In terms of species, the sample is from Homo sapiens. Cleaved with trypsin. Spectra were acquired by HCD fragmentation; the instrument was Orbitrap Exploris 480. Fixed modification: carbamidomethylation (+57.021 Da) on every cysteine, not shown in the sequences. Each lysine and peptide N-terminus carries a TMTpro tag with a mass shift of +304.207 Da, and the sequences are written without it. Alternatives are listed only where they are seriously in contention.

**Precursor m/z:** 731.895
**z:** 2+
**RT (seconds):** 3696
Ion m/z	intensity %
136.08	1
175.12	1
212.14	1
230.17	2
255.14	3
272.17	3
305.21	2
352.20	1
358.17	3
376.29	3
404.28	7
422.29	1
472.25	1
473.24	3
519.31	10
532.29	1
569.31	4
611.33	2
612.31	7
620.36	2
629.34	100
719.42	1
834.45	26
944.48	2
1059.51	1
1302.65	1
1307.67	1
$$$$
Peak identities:
136.08: imm(Y)
175.12: y1
255.14: y2-NH3
272.17: y2
305.21: whole tag
358.17: int PPY
376.29: a1
404.28: b1
519.31: b2
532.29: y4
612.31: y5-NH3
620.36: b3
629.34: y5
719.42: b4
834.45: b5
944.48: y8
1059.51: y9
Sequences that fit: {"VDTVDPPYPR": "99%"}
PTMs: only the fixed ones; Molecular formula: C60[13C]7H104N14[15N]2O20; Matched intensity: 91%; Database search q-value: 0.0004; Taxon: Homo sapiens; Measured neutral mass: 1461.775 Da